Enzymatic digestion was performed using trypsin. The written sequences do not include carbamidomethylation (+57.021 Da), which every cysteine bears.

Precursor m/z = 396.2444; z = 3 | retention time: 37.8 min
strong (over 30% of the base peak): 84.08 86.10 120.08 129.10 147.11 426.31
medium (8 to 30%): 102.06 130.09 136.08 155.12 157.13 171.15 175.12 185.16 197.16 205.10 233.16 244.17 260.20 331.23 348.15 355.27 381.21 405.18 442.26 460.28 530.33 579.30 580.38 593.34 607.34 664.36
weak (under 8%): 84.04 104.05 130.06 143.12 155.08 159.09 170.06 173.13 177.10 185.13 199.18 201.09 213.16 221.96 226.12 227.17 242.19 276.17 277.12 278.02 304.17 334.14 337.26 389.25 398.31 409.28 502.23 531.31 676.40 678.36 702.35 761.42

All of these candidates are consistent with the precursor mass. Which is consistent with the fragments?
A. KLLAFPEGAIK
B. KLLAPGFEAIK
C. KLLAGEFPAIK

B, namely KLLAPGFEAIK. In terms of matched b and y ions, the counts are 8 for A, 13 for B and 8 for C.

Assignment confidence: confident
Fragment ions:
m/z 86.10: imm. L/I
m/z 120.08: imm. F
m/z 84.08: imm. K-NH3
m/z 426.31: b4
m/z 147.11: y1
m/z 129.10: y1-H2O
m/z 664.36: y6
m/z 381.21: y7^2
m/z 130.09: y1-NH3
m/z 331.23: y3
m/z 460.28: y4
m/z 580.38: b6
m/z 355.27: b3
m/z 405.18: int. GFEA
m/z 260.20: y2
m/z 607.34: y5
m/z 157.13: int. LA-CO
m/z 442.26: y4-H2O
m/z 102.06: imm. E
m/z 205.10: int. GF
m/z 348.15: int. FEA
m/z 201.09: int. EA
m/z 502.23: int. PGFEA
m/z 84.04: imm. E-H2O
m/z 277.12: int. FE
m/z 199.18: int. LL-CO
m/z 398.31: a4
m/z 155.08: int. PG
m/z 761.42: y7
m/z 409.28: b4-NH3
m/z 334.14: int. GFE
m/z 242.19: b2
m/z 337.26: b3-H2O
m/z 226.12: int. APG
m/z 185.13: int. LA
m/z 227.17: int. LL
m/z 177.10: int. GF-CO
m/z 304.17: y5^2